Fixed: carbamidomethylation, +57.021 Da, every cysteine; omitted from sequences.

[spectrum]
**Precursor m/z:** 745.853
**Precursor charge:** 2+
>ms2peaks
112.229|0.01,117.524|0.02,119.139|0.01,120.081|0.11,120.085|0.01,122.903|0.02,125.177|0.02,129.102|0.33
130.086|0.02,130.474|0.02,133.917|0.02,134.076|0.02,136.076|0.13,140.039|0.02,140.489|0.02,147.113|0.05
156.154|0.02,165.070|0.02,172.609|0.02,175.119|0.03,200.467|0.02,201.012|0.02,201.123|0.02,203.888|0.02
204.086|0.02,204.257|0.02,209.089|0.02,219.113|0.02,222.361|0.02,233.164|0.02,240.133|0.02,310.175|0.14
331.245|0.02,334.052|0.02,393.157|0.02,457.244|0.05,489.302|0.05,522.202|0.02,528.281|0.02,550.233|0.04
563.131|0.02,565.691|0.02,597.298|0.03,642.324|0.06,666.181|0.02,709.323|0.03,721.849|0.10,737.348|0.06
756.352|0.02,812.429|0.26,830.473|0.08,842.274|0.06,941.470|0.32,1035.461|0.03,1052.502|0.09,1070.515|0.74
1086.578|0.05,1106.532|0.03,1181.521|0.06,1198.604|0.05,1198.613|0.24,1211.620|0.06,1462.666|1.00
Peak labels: none
Peptide matches: unknown
Measured neutral mass: 1489.691 Da

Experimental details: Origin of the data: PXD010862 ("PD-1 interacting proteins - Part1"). Species of origin: Mus musculus. Proteins were digested with trypsin. For these measurements the instrument was Orbitrap Fusion Lumos. Processing: isotope clusters collapsed and converted to charge 1; other peaks left as measured.